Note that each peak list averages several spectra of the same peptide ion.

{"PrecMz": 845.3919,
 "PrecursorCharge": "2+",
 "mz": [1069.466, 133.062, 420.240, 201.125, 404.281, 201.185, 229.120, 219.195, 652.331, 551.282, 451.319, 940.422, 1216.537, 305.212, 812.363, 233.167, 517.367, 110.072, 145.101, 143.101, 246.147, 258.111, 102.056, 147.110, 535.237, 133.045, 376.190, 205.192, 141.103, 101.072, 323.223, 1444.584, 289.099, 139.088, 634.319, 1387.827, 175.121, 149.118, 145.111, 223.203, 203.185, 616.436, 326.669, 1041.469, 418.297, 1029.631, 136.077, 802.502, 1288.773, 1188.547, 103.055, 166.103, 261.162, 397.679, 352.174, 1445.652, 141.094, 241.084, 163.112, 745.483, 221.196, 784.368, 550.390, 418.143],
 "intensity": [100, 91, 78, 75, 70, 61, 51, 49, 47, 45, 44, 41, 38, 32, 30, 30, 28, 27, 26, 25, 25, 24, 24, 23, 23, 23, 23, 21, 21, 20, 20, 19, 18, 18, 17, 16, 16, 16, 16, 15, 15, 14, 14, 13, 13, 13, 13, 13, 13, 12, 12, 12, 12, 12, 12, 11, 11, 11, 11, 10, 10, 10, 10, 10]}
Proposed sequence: [iTRAQ8plex]-DMTC[Carbamidomethyl]QEFIDLN (prob. 99%)
Modified residues: an iTRAQ 8-plex tag on the N-terminus and carbamidomethylation on C4; Intensity explained: 44%; Backbone bonds with an ion: 9 of 10; Taxon: Escherichia coli
Fragment matches: y1 (133.062), y2 (246.147), b1 (420.240), b2 (551.282), b3 (652.331), b4 (812.363), b5 (940.422), b6 (1069.466), b7 (1216.537), y2-NH3 (229.120), b3-H2O (634.319), a4 (784.368), a6 (1041.469), a7 (1188.547), int. FID (376.190), int. C[Carbamidomethyl]QE (418.143), imm(Q) (101.072), imm(E) (102.056), imm(C(cam)) (133.045), intact tag (305.212)

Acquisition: Sample from Escherichia coli. Ions fragmented via HCD.